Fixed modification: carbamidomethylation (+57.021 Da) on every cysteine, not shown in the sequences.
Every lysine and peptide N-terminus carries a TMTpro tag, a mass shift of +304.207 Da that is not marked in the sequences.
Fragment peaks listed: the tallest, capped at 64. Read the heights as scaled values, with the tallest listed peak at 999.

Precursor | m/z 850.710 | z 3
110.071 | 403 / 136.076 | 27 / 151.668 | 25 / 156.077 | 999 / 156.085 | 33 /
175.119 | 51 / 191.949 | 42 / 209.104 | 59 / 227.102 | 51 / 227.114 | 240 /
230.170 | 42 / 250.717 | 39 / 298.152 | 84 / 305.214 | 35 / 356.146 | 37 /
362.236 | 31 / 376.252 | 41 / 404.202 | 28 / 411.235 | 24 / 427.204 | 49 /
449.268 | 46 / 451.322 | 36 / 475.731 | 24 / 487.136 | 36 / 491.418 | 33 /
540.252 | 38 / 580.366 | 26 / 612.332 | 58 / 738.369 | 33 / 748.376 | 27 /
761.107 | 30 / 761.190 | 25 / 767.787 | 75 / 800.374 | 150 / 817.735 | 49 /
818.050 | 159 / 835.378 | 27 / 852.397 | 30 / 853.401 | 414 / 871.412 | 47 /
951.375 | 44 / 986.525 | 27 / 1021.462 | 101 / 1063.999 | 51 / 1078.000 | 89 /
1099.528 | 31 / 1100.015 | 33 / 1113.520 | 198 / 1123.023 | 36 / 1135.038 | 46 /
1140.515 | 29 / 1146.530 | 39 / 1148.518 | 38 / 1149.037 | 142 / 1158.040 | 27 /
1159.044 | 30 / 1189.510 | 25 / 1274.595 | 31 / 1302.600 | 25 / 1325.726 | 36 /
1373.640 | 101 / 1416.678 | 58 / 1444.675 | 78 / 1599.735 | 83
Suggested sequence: GSYGS(ph)DPEEEEYRQQLAAH (0.99)
Mods: phosphorylation on S5; Monoisotopic mass: 2549.1032 Da; Share of listed intensity explained: 72%; Backbone bonds with an ion: 10 of 18; Organism: Mus musculus; Neutral mass: 2549.108 Da; Specificity: one end was not made by the enzyme; Residues the ladder does not order: G4-D6, P7-E8, Y12-Q15
Explained peaks: 110.071 Imm-H, 136.076 Imm-Y, 156.077 y1, 209.104 y2-H2O, 227.102 internal PE, 227.114 y2, 298.152 y3, 305.214 intact tag, 356.146 internal PEE, 362.236 b1, 411.235 y4, 449.268 b2, 612.332 b3, 738.369 b5-H3PO4, 800.374 y13++, 818.050 precursor-H3PO4+++, 853.401 b6-H3PO4, 951.375 b6, 986.525 y8, 1021.462 b15-H3PO4++, 1078.000 b16-H3PO4++, 1113.520 b17-H3PO4++, 1149.037 b18-H3PO4++, 1189.510 b18-NH3++, 1373.640 y11, 1599.735 y13

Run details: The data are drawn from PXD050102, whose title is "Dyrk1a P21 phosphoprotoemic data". Origin (species): Mus musculus. Experimental condition: material: whole brain; time: postnatal day 21; extract: phosphopeptide immunoaffinity enrichment. The digestion used trypsin. Instrument: Orbitrap Fusion; fragmentation: HCD.